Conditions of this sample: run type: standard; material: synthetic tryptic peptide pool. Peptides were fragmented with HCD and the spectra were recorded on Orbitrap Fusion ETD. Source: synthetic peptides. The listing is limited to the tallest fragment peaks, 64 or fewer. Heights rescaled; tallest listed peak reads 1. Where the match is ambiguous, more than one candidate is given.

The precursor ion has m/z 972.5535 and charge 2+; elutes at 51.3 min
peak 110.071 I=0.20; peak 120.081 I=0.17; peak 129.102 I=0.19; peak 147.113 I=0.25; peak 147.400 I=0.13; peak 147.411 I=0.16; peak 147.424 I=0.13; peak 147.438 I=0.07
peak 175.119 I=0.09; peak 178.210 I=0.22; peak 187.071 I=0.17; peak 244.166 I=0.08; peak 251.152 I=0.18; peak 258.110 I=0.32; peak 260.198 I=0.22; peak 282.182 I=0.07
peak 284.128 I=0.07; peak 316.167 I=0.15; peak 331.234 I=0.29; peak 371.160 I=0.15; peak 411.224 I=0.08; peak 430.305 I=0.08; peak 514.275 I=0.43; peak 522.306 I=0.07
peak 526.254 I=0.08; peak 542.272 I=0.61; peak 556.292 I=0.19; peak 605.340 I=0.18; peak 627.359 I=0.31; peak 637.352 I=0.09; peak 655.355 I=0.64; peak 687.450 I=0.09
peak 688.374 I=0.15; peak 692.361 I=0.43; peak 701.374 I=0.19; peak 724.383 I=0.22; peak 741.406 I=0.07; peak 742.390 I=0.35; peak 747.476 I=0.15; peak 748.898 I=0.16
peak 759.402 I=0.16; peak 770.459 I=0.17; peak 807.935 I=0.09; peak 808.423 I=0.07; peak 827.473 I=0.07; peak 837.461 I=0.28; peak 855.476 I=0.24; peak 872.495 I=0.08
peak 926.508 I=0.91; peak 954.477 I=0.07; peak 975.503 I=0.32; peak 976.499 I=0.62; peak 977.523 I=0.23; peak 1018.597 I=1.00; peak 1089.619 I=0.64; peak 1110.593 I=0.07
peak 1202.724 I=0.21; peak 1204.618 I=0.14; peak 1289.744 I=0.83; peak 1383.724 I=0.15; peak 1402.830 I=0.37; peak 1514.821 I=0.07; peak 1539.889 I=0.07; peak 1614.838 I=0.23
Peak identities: 110.071 imm. H, 120.081 imm. F, 129.102 y1-18, 147.113 y1, 251.152 int. HL, 260.198 y2, 282.182 int. LAP, 316.167 b3-18, 331.234 y3, 430.305 y4, 514.275 a5, 542.272 b5, 627.359 a6, 637.352 b6-18, 655.355 b6, 687.450 y7, 692.361 b14-18^2, 701.374 b14^2, 724.383 b7-18, 742.390 b7, 748.898 b15-18^2, 770.459 y15^2, 827.473 a8, 837.461 b8-18, 855.476 b8, 926.508 b9, 1018.597 y10, 1089.619 y11, 1110.593 b11, 1202.724 y12, 1289.744 y13, 1383.724 b14-18, 1402.830 y14, 1514.821 b15, 1539.889 y15
Best candidate: VSFAHLSLAPSFGSLVALK (prob. 99%)
Modifications: none
Formula: C92H146N22O24
Theoretical neutral mass: 1943.0880 Da
Bonds covered: 13 of 18
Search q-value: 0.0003
Observed mass: 1943.092 Da
Residues the ladder does not order: V1-A4, P10-S11, G13-S14